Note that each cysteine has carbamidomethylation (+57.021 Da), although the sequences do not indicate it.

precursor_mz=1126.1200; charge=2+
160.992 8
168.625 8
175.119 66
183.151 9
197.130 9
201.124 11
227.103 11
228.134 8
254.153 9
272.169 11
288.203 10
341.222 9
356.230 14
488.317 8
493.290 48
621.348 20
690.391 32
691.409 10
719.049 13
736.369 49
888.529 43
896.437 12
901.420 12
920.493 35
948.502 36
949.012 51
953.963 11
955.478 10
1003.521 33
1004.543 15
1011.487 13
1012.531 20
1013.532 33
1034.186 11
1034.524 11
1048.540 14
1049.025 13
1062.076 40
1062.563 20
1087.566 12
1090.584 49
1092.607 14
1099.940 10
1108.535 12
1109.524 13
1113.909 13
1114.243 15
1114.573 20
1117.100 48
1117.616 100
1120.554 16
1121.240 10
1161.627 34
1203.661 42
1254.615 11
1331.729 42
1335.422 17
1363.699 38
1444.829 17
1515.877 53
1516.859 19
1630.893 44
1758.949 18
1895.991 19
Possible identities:
1. KVQHQDALQISDVVMASLLR, 99%
Calculated monoisotopic mass: 2250.2154 Da
Backbone bonds with an ion: 15 of 19
Protein: Importin subunit beta-1 (KPNB1, Q14974)
Protein positions: 594-613
Species: Homo sapiens
Observed mass: 2250.225 Da
Residues whose order the peaks leave open: S11-D12, M15-A16, S17-L18
Assigned peaks: y_1 (175.119), int(IS) (201.124), int(VQ) (228.134), y_2 (288.203), b_3 (356.230), y_4 (488.317), b_4 (493.290), b_5 (621.348), y_6 (690.391), b_6 (736.369), y_8 (888.529), b_8 (920.493), y_17 2+ (948.502), y_17 2+ isotope (949.012), y_18-H2O 2+ (1003.521), y_18 2+ (1012.531), b_9 (1048.540), y_19 2+ (1062.076), y_10 (1090.584), precursor-H2O 2+ (1117.100), precursor-NH3 2+ (1117.616), b_10 (1161.627), y_11 (1203.661), y_12 (1331.729), b_12 (1363.699), y_13 (1444.829), y_14 (1515.877), y_15 (1630.893), y_16 (1758.949), y_17 (1895.991)

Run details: Sample: Homo sapiens. Sample conditions: material: glioblastoma cell line cells. The technique used to fragment the peptides was HCD.